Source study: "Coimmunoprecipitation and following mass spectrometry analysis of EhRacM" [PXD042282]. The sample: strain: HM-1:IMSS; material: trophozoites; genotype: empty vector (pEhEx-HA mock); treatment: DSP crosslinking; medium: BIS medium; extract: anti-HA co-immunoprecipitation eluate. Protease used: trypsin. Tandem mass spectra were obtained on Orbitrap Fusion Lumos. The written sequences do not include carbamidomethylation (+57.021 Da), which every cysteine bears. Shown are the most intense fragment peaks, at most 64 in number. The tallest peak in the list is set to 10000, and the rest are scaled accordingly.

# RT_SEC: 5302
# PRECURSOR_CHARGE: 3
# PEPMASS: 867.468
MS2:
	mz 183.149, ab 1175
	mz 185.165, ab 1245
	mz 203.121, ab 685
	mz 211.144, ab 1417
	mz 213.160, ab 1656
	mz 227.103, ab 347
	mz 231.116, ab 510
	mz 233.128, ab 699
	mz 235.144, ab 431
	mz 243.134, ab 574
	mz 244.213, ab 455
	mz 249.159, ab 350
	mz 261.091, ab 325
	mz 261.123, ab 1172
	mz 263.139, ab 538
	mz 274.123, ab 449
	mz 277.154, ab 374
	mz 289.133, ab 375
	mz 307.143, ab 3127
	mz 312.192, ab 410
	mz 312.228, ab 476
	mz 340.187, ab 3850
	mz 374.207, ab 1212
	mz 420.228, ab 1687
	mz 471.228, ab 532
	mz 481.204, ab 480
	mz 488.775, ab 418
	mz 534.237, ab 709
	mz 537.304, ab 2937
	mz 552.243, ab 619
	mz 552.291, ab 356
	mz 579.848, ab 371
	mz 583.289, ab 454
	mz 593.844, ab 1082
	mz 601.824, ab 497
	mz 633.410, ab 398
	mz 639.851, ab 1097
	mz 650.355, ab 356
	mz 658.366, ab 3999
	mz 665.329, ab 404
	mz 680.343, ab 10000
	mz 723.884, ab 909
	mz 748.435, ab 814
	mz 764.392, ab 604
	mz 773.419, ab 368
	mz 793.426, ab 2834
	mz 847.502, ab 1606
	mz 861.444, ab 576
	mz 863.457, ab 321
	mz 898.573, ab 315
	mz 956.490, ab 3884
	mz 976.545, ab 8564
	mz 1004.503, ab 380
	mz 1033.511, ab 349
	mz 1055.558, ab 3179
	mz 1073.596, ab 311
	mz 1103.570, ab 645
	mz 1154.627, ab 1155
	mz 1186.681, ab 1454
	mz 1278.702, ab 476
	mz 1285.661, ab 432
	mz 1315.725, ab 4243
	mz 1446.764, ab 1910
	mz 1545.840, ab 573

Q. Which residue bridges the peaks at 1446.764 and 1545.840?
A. gap=99.076; residue=valine (V); residue mass=99.068

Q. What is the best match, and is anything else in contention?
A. LVVIAHDVEPLEMVVYLPYLCK [confident, 99%]

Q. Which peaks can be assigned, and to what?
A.
307.14,y2
420.23,y3
583.29,y4
680.34,y5
793.43,y6
956.49,y7
1055.56,y8
1154.63,y9
1285.66,y10
213.16,b2
312.23,b3
633.41,b6
748.44,b7
847.50,b8
976.55,b9
488.78,b9 2+
1073.60,b10
537.30,b10 2+
1186.68,b11
593.84,b11 2+
1315.73,b12
658.37,b12 2+
1446.76,b13
723.88,b13 2+
1545.84,b14
773.42,b14 2+
289.13,y2-H2O
185.17,a2
183.15,int PL-CO
203.12,int MV-CO
211.14,int PL
227.10,int EP
231.12,int MV
233.13,int PY-CO
235.14,int VY-CO
243.13,int LE
249.16,int YL-CO
261.09,int EM
261.12,int PY
263.14,int VY
274.12,int LC
277.15,int YL
340.19,int EPL
374.21,int YLP
471.23,int PLEM
481.20,int HDVE
534.24,int PYLC

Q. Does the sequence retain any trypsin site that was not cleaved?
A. No missed sites.

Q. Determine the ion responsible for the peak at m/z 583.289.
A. At m/z 583.289 the ion is y4, which denotes the last 4 residues (YLCK), charge 1+.